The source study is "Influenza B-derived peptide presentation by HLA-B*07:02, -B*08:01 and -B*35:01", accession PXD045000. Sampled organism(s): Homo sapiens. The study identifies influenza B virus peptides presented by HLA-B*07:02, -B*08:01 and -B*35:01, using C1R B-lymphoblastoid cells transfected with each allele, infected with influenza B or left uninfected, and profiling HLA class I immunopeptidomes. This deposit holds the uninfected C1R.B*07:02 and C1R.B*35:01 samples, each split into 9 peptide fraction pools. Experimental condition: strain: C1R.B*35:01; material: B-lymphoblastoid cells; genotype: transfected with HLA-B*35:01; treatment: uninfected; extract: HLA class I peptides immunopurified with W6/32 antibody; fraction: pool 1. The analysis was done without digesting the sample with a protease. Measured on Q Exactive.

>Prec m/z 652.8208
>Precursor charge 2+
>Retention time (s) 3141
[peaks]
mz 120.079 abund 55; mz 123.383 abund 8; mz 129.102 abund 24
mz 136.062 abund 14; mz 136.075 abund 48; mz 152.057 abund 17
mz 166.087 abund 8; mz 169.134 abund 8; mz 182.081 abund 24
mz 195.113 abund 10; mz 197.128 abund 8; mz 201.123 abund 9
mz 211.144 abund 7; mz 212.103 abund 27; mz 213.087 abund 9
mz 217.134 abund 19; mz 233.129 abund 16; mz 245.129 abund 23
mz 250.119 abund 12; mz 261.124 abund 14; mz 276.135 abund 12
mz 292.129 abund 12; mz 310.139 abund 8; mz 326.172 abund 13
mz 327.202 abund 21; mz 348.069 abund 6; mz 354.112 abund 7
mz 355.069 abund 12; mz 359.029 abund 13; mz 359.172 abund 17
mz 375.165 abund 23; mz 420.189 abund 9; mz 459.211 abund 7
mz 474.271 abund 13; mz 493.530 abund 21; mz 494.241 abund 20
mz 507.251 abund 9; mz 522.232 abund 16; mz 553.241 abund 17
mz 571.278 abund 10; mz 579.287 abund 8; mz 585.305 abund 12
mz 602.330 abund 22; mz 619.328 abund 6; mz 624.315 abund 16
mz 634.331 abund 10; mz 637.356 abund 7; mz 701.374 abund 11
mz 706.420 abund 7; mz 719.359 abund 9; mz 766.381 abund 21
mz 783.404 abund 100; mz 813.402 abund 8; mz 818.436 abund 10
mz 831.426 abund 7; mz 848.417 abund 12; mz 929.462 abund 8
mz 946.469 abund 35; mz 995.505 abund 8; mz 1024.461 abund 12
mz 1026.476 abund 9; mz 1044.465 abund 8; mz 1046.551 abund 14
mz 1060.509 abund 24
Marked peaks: 182.081 -> y1 +Y; 310.139 -> y2 +Q; 585.305 -> y4 +KF; 783.404 -> y6 +PT; 946.469 -> y7 +Y; 1060.509 -> y8 +N; 579.287 -> y9^2 +P; 245.129 -> b2 +FP; 359.172 -> b3 +N; 522.232 -> b4 +Y; 995.505 -> b8; 292.129 -> y2-18; 766.381 -> y6-17; 217.134 -> a2; 494.241 -> a4; 212.103 -> int. PN; 233.129 -> int. YP-28; 261.124 -> int. YP; 276.135 -> int. FQ; 327.202 -> int. PTK; 375.165 -> int. PNY; 474.271 -> int. PTKF; 602.330 -> int. PTKFQ; 120.079 -> immonium F; 136.075 -> immonium Y
Assignment: FPNYPTKFQY [99%]
Calculated mass: 1303.6237 Da
Precursor error: +2.5 ppm
Share of listed intensity explained: 59%
Bond coverage: 7 of 9
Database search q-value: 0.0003
Protein's organism: Homo sapiens
Residues the ladder does not order: P5-T6, K7-F8